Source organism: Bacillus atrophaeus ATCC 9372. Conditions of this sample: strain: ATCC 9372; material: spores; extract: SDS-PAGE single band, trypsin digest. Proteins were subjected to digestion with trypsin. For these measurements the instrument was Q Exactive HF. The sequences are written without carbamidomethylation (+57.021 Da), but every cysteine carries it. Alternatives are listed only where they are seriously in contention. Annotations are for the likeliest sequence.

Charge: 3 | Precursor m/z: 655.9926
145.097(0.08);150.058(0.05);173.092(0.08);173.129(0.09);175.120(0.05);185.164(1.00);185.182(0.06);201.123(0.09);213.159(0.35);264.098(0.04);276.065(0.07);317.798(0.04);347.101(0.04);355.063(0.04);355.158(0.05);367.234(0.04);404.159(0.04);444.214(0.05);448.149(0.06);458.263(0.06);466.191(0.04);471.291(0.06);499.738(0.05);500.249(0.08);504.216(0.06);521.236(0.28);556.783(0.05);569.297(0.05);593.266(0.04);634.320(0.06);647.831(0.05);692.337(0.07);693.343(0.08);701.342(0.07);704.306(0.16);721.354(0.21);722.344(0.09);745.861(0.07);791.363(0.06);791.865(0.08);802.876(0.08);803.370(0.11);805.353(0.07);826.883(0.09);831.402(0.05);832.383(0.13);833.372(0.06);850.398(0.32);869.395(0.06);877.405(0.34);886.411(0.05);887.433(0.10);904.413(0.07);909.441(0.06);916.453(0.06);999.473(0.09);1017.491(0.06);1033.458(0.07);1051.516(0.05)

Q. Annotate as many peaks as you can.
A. int TA-28 = 145.097; y1 = 150.058; int TA = 173.092; int VT-28 = 173.129; a2 = 185.164; int VT = 201.123; b2 = 213.159; y2 = 264.098; int CD = 276.065; int ACD = 347.101; b4-18 = 367.234; int CDK = 404.159; int TACD = 448.149; int ESIK = 458.263; b9-18^2+ = 500.249; y4-17 = 504.216; y4 = 521.236; y5 = 634.320; y6 = 721.354; y13^2+ = 791.363; y13^2+ iso1 = 791.865; y14^2+ = 826.883; y7-18 = 832.383; y7-17 = 833.372; y7 = 850.398; y15^2+ = 877.405; b8 = 916.453; b9 = 1017.491

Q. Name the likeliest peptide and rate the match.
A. LVTACDKQTVESIKENM
Reliability: near certain
Close rivals: none close